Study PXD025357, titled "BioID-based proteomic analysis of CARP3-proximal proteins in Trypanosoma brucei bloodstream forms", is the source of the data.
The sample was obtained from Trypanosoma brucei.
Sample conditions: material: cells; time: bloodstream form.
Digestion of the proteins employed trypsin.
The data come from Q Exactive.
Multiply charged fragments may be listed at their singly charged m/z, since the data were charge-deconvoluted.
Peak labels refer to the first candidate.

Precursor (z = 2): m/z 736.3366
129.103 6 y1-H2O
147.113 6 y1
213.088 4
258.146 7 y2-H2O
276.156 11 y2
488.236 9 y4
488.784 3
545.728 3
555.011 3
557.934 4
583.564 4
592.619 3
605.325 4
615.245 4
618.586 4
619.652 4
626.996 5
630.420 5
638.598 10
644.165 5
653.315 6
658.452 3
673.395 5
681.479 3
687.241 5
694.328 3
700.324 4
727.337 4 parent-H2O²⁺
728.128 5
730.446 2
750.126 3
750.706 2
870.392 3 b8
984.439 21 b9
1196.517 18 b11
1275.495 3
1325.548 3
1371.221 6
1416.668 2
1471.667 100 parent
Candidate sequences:
- (-17.03)-QVREEASSNPDEK 90%
Mods: cyclisation to pyroglutamate on the N-terminus; Theoretical neutral mass: 1470.6587 Da; Mass error: -0.0 ppm; Bond coverage: 4 of 12; Protein's organism: Trypanosoma brucei; Measured neutral mass: 1470.659 Da; Residues whose order the peaks leave open: Q1-S8, P10-D11